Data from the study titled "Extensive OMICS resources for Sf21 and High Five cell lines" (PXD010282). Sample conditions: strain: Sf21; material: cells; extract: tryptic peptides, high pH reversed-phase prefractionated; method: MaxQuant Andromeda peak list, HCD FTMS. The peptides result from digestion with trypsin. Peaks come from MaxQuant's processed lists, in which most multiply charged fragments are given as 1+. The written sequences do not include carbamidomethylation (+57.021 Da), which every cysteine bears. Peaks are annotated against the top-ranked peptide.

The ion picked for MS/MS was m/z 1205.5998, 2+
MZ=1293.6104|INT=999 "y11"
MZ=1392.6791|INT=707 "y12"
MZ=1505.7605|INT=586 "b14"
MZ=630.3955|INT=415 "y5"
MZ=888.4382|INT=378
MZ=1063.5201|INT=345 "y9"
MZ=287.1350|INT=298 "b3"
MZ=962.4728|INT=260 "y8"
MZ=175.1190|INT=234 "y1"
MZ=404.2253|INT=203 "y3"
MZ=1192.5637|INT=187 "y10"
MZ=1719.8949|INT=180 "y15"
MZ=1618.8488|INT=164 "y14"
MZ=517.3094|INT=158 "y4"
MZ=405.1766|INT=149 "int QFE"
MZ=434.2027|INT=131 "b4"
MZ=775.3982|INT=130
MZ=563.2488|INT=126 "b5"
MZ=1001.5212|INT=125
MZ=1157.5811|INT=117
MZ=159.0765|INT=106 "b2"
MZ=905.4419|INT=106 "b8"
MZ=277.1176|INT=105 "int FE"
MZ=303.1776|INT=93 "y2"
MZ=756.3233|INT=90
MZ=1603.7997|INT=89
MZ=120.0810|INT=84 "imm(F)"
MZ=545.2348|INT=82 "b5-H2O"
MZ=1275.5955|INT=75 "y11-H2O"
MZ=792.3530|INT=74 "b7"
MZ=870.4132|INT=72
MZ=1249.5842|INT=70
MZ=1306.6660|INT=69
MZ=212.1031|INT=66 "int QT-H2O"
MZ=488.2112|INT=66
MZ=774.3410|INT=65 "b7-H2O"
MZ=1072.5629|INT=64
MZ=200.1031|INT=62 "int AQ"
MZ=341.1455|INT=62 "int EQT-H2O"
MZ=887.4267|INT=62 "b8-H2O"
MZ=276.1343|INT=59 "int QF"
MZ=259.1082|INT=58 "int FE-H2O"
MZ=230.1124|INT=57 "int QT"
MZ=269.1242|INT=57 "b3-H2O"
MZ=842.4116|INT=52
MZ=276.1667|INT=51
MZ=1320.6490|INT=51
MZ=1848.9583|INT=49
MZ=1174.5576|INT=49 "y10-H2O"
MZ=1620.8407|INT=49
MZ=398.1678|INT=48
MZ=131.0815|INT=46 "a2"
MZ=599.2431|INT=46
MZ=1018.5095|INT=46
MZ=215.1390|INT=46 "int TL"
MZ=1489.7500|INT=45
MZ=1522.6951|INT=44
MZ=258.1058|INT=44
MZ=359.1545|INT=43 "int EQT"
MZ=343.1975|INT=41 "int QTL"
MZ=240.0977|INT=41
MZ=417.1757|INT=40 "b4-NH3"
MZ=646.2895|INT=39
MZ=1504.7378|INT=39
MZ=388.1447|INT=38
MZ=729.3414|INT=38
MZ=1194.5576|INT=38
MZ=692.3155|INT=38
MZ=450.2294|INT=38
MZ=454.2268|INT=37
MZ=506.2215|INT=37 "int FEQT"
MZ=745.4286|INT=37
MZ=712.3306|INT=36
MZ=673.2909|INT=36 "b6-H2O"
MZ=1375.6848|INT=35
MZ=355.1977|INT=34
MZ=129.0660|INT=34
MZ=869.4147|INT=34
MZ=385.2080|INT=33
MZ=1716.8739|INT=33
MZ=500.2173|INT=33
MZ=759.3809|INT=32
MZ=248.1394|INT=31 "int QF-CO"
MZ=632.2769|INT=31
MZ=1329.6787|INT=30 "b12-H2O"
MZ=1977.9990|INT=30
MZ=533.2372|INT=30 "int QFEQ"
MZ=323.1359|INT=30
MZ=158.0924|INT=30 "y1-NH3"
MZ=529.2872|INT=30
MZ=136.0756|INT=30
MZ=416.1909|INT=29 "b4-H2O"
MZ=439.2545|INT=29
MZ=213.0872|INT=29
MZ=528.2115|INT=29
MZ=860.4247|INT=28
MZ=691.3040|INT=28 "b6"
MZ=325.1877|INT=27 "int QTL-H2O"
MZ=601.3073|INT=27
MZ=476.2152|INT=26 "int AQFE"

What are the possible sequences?
SAQFEQTLLVTETGCDILTQR (high)

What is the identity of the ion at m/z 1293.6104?
The ion y11 gives the peak at m/z 1293.6104; it corresponds to the last 11 residues (TETGCDILTQR), charge 1+.

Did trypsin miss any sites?
None were missed.

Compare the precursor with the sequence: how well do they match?
The theoretical m/z is 1205.5996, which gives an error of +0.2 ppm.